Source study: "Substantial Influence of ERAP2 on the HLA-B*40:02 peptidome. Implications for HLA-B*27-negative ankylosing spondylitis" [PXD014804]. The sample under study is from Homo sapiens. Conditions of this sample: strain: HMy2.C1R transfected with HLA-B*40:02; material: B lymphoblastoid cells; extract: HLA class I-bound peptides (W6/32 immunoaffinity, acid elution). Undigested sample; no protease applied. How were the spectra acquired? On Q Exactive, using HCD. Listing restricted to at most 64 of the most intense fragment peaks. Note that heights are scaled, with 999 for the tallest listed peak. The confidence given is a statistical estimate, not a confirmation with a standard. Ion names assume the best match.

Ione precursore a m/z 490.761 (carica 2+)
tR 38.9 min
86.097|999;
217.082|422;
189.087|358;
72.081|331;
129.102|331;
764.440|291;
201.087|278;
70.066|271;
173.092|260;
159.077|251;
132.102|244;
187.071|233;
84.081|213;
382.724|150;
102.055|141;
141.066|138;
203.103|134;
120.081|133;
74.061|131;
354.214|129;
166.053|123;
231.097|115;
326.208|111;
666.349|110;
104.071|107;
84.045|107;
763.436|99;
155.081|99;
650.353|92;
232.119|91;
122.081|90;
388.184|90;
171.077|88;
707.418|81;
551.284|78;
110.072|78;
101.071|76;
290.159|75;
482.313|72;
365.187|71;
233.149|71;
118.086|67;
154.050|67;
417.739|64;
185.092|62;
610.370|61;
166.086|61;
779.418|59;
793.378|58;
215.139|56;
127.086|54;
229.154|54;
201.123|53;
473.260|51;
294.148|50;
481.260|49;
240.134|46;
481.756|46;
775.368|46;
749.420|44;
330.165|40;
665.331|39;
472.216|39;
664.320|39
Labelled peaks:
132.102,y1
229.154,y2
326.208,y3
482.313,y4
610.370,y5
707.418,y6
354.214,y6^2
764.440,y7
382.724,y7^2
217.082,b2
189.087,a2
481.756,prec-18^2
70.066,P immonium
84.045,E-18 immonium
86.097,L/I immonium
101.071,Q immonium
102.055,E immonium
Best hit: SEGPQRPPL (secure)
Chemical formula: C42H69N13O14
Monoisotopic mass: 979.5087 Da
Intensity explained: 42%
Bond coverage: 7 of 8
Source protein: Alpha-protein kinase 2 (ALPK2, Q86TB3)
Protein's organism: Homo sapiens